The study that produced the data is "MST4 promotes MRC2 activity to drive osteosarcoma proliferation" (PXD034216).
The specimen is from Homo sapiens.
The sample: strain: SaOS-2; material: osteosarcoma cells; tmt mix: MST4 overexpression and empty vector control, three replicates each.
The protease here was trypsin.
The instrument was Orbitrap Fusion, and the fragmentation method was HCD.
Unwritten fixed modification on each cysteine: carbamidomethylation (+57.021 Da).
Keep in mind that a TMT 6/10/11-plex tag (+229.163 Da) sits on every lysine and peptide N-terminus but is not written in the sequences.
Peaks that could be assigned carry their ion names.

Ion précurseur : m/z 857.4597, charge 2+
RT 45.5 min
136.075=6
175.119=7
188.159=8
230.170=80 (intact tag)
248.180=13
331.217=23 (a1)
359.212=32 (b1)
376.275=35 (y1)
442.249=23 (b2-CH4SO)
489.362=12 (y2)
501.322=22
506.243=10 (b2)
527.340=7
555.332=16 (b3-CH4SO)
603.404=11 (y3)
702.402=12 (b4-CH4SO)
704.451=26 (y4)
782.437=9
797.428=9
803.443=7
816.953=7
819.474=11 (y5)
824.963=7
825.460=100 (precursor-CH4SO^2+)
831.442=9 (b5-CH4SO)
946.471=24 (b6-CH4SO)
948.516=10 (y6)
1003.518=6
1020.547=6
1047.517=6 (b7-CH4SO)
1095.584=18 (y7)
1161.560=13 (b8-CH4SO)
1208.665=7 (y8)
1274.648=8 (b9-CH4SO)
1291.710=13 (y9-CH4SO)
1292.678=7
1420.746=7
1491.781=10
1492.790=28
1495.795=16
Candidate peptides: {"EM(ox)IFEDTNLK": "99%"}
Mods: oxidation on M2; Elemental formula: C70[13C]8H126N14[15N]2O24S; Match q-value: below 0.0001; Taxon: Homo sapiens; Order not shown by the fragments: none